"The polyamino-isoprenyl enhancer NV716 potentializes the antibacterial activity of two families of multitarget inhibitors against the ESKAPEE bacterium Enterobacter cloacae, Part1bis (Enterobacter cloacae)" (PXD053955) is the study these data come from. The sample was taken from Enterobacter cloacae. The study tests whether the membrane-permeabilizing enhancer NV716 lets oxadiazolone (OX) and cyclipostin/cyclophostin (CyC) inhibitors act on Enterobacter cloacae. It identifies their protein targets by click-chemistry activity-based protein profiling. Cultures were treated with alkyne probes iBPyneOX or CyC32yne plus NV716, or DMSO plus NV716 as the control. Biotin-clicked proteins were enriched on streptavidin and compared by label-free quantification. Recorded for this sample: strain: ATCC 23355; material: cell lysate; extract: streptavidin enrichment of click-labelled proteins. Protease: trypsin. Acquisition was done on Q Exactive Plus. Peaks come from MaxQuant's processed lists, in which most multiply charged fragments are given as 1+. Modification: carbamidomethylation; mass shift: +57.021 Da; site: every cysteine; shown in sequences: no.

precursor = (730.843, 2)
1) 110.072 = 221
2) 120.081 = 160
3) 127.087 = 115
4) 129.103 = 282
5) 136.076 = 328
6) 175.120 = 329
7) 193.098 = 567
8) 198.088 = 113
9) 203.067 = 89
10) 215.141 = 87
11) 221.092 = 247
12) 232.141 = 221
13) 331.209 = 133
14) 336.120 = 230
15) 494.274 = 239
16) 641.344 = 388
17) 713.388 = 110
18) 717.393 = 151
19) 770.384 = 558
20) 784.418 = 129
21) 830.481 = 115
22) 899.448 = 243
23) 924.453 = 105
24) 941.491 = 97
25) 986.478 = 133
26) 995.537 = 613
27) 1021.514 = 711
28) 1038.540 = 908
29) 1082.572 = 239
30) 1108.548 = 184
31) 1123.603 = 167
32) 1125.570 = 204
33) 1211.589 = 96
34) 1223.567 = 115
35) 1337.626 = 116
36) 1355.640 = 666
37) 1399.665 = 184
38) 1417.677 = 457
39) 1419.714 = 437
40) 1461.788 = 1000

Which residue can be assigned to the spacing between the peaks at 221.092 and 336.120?
Subtraction gives 115.028, which matches the residue mass of aspartate (D) (115.027).

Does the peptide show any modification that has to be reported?
Yes, it carries carbamylation on K6.

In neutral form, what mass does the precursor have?
1459.671 Da, where the mass equals 2 times (m/z − 1.00728).

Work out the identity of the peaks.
[(1038.540, "y_8"), (1021.514, "y_8-NH3"), (193.098, "a_2"), (770.384, "y_6"), (641.344, "y_5"), (175.120, "y_1"), (136.076, "imm. Y"), (221.092, "b_2"), (494.274, "y_4"), (336.120, "b_3"), (232.141, "y_2"), (1125.570, "y_9"), (1108.548, "y_9-NH3"), (120.081, "imm. F"), (331.209, "y_3"), (1223.567, "y_10-NH3"), (924.453, "y_7-NH3"), (941.491, "y_7"), (203.067, "int. DS")]

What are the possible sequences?
GYDSPK[+43.0058]EFYVGR (probable, 90%)